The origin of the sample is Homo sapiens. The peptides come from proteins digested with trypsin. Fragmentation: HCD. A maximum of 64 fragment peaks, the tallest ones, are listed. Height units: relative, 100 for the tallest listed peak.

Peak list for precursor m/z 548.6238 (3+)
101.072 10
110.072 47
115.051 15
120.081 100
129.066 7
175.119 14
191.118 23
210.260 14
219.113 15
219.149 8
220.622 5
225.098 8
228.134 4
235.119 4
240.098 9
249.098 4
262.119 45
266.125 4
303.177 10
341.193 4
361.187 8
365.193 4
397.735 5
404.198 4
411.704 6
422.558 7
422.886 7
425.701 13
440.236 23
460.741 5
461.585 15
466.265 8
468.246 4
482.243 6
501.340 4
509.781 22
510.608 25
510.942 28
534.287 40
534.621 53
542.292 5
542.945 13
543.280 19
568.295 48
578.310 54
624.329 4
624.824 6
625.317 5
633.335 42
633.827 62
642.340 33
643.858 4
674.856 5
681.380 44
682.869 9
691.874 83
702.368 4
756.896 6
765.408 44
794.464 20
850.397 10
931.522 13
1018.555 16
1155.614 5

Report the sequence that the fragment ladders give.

The precursor has m/z 548.6238 and charge 3+, which gives a neutral mass of 1642.850 Da.

For the y series, read from the C-terminus and start from water plus a proton (19.018):
y1 175.119: +156.101 = R
y2 303.177: +128.058 = Q
y3 440.236: +137.059 = H
y4 568.295: +128.059 = Q
y5 681.380: +113.085 = L/I
y6 794.464: +113.084 = L/I
y7 931.522: +137.058 = H
y8 1018.555: +87.033 = S
y9 1155.614: +137.059 = H
Last y -> MH+ (whole peptide): 488.24 = a stretch of undetermined residues

b ladder as read from the N-terminus, with a proton (1.007) as the base:
b(n) 115.051: +114.044 = perhaps N, or G + G
b(n) 262.119: +147.068 = F
b(n) 361.187: +99.068 = V
b(n) 850.397: +489.210 = a stretch of undetermined residues

Joining the ladders at b 361.187 and y 1155.614: 128.06 = Q

These steps get as far as <114.044>FVQHSHLLQHQR, leaving the gaps open. Any L could be I.

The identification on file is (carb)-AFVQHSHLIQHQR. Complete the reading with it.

114.044 Da is (carb)-A, whose residues add up to 114.043.
Whole peptide: calculated 1642.844 Da, measured 1642.850.

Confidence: high
Peak identities: 101.072: imm Q | 110.072: imm H | 115.051: b_1 | 120.081: imm F | 175.119: y_1 | 220.622: y_3²⁺ | 225.098: internal-HS | 228.134: internal-VQ | 262.119: b_2 | 266.125: internal-QH | 303.177: y_2 | 341.193: y_5²⁺ | 361.187: b_3 | 365.193: internal-VQH | 397.735: y_6²⁺ | 425.701: b_7²⁺ | 440.236: y_3 | 461.585: y_11³⁺ | 466.265: y_7²⁺ | 482.243: b_8²⁺ | 509.781: y_8²⁺ | 510.608: y_12³⁺ | 510.942: y_12³⁺ 13C | 542.945: precursor-NH3³⁺ | 543.280: precursor-NH3³⁺ 13C | 568.295: y_4 | 578.310: y_9²⁺ | 633.335: y_10-H2O²⁺ | 633.827: y_10-NH3²⁺ | 642.340: y_10²⁺ | 681.380: y_5 | 682.869: y_11-H2O²⁺ | 691.874: y_11²⁺ | 756.896: y_12-NH3²⁺ | 765.408: y_12²⁺ | 794.464: y_6 | 850.397: b_7 | 931.522: y_7 | 1018.555: y_8 | 1155.614: y_9